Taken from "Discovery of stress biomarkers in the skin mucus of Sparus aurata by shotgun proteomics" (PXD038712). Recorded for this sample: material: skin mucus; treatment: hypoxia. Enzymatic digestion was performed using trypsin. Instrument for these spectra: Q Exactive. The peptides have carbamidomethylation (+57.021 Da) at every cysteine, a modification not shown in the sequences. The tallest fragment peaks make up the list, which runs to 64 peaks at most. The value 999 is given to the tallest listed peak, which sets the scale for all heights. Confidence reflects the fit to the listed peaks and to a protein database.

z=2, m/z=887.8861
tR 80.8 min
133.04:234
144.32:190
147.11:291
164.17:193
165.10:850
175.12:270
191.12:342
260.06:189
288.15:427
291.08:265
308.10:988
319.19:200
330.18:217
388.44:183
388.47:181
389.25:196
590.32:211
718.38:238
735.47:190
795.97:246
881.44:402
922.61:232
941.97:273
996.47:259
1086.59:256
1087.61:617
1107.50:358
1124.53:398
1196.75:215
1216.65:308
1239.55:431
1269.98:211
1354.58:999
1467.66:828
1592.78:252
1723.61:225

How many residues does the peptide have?
Peptide length = 14 residues.

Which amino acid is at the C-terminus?
Arginine, R.

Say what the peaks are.
175.12 y1 +R; 389.25 y3 +LT; 590.32 y5 +NS; 718.38 y6 +Q; 881.44 y7 +Y; 996.47 y8 +D; 1124.53 y9 +Q; 1239.55 y10 +D; 1354.58 y11 +D; 1467.66 y12 +I; 308.10 b2 +FC; 1107.50 y9-NH3; 133.04 C(cam) immonium

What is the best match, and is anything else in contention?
{"FCIDDQDYQNSLTR": 0.99}

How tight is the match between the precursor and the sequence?
That is an error of -2.9 ppm, since the calculated m/z is 887.8887.